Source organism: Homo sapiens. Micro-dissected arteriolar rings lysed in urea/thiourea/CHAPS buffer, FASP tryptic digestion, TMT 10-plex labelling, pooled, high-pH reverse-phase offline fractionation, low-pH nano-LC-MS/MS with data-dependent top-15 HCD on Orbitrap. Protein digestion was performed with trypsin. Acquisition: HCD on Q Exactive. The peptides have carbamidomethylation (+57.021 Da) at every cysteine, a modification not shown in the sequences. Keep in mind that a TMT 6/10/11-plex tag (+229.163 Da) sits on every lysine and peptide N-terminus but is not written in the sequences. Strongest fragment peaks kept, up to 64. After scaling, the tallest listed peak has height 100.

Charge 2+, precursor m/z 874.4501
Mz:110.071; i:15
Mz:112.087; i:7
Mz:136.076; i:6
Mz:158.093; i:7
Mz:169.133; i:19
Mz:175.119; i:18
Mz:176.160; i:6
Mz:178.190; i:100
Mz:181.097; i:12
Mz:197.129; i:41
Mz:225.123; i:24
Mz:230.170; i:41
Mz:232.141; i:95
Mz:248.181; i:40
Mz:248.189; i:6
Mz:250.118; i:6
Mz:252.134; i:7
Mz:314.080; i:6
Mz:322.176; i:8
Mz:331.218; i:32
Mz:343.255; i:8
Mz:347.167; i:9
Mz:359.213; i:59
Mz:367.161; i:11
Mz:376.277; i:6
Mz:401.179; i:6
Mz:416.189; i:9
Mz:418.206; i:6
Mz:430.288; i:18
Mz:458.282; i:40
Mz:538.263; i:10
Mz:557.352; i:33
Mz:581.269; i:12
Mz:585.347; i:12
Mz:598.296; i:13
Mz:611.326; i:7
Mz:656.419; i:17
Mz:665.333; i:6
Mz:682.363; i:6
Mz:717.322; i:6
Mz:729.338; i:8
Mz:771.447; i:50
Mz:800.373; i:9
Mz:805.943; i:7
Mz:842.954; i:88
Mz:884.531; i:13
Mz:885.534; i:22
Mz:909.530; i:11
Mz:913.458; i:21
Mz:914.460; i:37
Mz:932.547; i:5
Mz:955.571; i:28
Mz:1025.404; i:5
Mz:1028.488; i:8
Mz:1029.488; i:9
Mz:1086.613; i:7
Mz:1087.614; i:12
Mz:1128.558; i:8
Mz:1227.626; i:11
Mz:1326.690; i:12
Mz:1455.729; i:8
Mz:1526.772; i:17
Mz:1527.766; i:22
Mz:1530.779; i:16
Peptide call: EVVVDLAMPM(+15.99)ADGR - 0.80; EVVVDLAM(+15.99)PMADGR - 0.20
Source protein: Prostacyclin synthase (PTGIS, Q16647)
Residues: 360-373
Fragment matches (best match):
175.12 → y1
232.14 → y2
347.17 → y3
418.21 → y4
359.21 → b1
458.28 → b2
557.35 → b3
656.42 → b4
771.45 → b5
884.53 → b6
955.57 → b7
1086.61 → b8
158.09 → y1-17
401.18 → y4-17
598.30 → y6-64
729.34 → y7-64
800.37 → y8-64
913.46 → y9-64
1028.49 → y10-64
331.22 → a1
430.29 → a2
112.09 → Imm-R-17
230.17 → tag ion
1029.49 → y10-64 M+1